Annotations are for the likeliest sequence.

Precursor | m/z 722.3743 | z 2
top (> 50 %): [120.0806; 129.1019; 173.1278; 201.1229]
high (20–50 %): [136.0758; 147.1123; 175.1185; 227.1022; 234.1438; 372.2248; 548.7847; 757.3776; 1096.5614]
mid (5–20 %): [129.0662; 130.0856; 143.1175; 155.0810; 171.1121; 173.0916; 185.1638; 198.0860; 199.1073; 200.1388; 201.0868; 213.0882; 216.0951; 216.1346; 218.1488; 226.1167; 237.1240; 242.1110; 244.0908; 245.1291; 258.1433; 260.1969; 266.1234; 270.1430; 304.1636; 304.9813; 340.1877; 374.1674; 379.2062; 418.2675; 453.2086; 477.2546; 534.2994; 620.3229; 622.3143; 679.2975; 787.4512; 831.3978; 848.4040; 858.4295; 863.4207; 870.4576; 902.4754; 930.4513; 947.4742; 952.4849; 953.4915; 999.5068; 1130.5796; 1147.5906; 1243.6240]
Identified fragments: F immonium = 120.0806, y1-H2O = 129.1019, y1-NH3 = 130.0856, y1 = 147.1123, a2 = 173.1278, PE-CO internal = 199.1073, b2 = 201.1229, y2-H2O = 216.1346, PE internal = 227.1022, y2 = 234.1438, FP internal = 245.1291, PEI internal = 340.1877, FPE internal = 374.1674, y4 = 418.2675, IHSD internal = 453.2086, y10++ = 548.7847, y6 = 620.3229, y11++ = 622.3143, PEIHSD internal = 679.2975, y7 = 757.3776, y8 = 870.4576, y9 = 999.5068, y10 = 1096.5614, y11 = 1243.6240
Peptide: SIFPEIHSDLASK
Match confidence: 0.99
Also possible: none in contention
Molecular formula: C65H102N16O21 | Mass error: -4.5 ppm | Intensity explained: 62% | Bond coverage: 9 of 12 | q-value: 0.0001 | From protein: Rho GTPase-activating protein 17 (Arhgap17, Q3UIA2) | Protein positions: 815-827 | Order not shown by the fragments: S1-I2, S8-D9, L10-A11

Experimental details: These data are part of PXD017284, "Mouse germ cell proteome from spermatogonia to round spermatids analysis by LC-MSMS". The sample originates from Mus musculus. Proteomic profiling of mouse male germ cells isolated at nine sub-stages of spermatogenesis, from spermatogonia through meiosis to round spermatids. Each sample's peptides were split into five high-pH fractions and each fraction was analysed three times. Experimental condition: material: male germ cells; fraction: fraction 2. Proteolysis was carried out with trypsin. The mass spectrometer used was Q Exactive HF, with HCD as the fragmentation method.